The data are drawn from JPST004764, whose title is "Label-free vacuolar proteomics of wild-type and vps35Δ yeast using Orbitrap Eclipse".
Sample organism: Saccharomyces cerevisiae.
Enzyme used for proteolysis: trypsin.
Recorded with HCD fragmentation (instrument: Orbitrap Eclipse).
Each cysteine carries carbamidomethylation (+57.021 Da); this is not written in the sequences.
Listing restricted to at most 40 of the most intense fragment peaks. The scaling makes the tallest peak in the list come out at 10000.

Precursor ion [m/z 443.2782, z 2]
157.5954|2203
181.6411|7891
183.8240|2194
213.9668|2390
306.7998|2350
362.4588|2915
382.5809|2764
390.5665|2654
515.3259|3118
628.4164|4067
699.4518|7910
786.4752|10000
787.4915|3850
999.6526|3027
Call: VSALNLLR, probability 99%
Formula: C39H72N12O11
Explained intensity: 44%
Protein's organism: Saccharomyces cerevisiae
Measured neutral mass: 884.542 Da
Order not shown by the fragments: N5-R8
Peak labels:
515.3259: y4
628.4164: y5
699.4518: y6
786.4752: y7